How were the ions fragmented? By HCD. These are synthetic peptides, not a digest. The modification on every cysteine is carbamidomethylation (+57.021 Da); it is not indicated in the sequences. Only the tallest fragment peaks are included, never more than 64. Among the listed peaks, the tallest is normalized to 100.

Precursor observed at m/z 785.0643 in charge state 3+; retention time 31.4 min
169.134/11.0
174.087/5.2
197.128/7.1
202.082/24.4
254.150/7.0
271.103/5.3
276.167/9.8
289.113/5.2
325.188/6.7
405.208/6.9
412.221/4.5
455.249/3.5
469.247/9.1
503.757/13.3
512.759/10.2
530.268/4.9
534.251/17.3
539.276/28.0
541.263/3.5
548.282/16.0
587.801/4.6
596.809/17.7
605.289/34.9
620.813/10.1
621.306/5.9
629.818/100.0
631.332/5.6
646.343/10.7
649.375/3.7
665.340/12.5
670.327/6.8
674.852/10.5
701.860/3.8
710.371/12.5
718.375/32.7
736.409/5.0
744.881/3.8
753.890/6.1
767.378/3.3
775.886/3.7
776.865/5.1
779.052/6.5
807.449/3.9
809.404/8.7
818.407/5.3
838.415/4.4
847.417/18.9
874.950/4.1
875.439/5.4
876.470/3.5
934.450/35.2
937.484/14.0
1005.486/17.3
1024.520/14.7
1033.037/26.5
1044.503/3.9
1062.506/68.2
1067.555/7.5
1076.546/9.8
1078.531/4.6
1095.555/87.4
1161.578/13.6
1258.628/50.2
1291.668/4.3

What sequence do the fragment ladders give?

The neutral mass is 2352.171 Da for the 3+ precursor at m/z 785.0643.

y series from the C-terminal end, starting value H2O + H+ (19.018):
y2 276.167: +257.149 = a gap (could be E + K, or R + T, in either order)
y3 405.208: +129.041 = E
y4 534.251: +129.043 = E
y5 605.289: +71.038 = A
y6 718.375: +113.086 = L/I
y7 847.417: +129.042 = E
y8 934.450: +87.033 = S
y9 1005.486: +71.036 = A
y10 1062.506: +57.020 = G
y11 1161.578: +99.072 = V
y12 1258.628: +97.050 = P
Going from the last y ion to the whole peptide (MH+): 1094.55 = a gap, left open

b fragments, read from the N-terminus, starting with one proton (1.007):
b2 202.082: +201.075 = a gap (could be N + S, in either order)
b3 289.113: +87.031 = S
b? 670.327: +381.214 = a gap, left open
b? 767.378: +97.051 = P
b? 838.415: +71.037 = A
b? 937.484: +99.069 = V
b? 1024.520: +87.036 = S
b? 1095.555: +71.035 = A
b? 1291.668: +196.113 = a gap (could be P + V, in either order)

So far the sequence reads {201.075}S{381.214}PAVSAPVGASELAEE{257.149}, with masses in place of the unread parts. I and L are not distinguished.

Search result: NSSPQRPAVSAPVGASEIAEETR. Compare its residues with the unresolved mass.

201.075 = NS (calculated 201.075)
381.214 = PQR (calculated 381.212)
257.149 = TR (calculated 257.149)
Calculated mass 2352.167 Da; observed 2352.171 Da.

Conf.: almost certain, 99%
Annotated peaks: 169.134: internal PV-CO | 174.087: a2 | 197.128: internal PV | 202.082: b2 | 254.150: internal PVG | 271.103: b3-H2O | 276.167: y2 | 289.113: b3 | 325.188: internal APVG | 405.208: y3 | 412.221: internal PVGAS | 469.247: b9(2+) | 503.757: b10-H2O(2+) | 512.759: b10(2+) | 534.251: y4 | 539.276: b11-H2O(2+) | 541.263: internal PVGASE | 548.282: b11(2+) | 587.801: b12-H2O(2+) | 596.809: b12(2+) | 605.289: y5 | 620.813: y12-H2O(2+) | 621.306: y12-NH3(2+) | 629.818: y12(2+) | 646.343: b13(2+) | 649.375: internal PQRPAV | 665.340: y13(2+) | 670.327: b6 | 674.852: b14(2+) | 701.860: b15-NH3(2+) | 710.371: b15(2+) | 718.375: y6 | 744.881: b16-H2O(2+) | 753.890: b16(2+) | 767.378: b7 | 779.052: precursor-H2O(3+) | 809.404: b17-H2O(2+) | 818.407: b17(2+) | 838.415: b8 | 847.417: y7 | 874.950: b18(2+) | 934.450: y8 | 937.484: b9 | 1005.486: y9 | 1024.520: b10 | 1033.037: y20(2+) | 1044.503: y10-H2O | 1062.506: y10 | 1067.555: y21-H2O(2+) | 1076.546: y21(2+) | 1078.531: b11-NH3 | 1095.555: b11 | 1161.578: y11 | 1258.628: y12 | 1291.668: b13